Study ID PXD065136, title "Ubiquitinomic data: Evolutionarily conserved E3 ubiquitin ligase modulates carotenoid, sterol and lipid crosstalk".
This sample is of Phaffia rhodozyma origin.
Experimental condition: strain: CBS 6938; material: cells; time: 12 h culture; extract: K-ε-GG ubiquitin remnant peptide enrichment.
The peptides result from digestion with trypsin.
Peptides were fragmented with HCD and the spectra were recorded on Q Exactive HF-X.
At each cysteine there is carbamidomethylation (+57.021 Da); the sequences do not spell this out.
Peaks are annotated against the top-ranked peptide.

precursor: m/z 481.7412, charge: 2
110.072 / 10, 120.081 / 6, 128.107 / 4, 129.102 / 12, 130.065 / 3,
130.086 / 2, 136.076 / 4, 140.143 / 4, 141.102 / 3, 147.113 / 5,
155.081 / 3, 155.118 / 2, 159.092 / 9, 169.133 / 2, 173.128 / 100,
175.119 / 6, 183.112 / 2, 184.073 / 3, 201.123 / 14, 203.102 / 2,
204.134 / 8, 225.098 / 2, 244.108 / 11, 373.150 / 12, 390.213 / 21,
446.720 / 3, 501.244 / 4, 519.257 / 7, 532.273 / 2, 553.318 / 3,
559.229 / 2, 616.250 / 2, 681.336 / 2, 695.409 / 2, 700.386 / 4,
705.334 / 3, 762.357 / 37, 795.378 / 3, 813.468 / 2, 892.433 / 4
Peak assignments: a(2)+ (173.128), y(6)+ (762.357), y(3)+ (390.213), b(2)+ (201.123), y(1)-H2O+ (129.102), internal-GWE (373.150), internal-GW (244.108), immonium W (159.092), y(2)+ (204.134), y(4)+ (519.257), y(1)+ (147.113), y(4)-H2O+ (501.244), y(5)+ (705.334), b(2)-H2O+ (183.112), internal-GWEW (559.229), y(1)-NH3+ (130.086)
Leading candidate: TVGWEWGK
Assignment confidence: almost certain
Other possibilities: nothing close
Modified residues: none
Chemical formula: C46H63N11O12
Monoisotopic mass: 961.4658 Da
Precursor error: +2.2 ppm
Bond coverage: 6 of 7
Protein match: FOG: WD40 repeat (A0A0F7SP28)
Taxon: Phaffia rhodozyma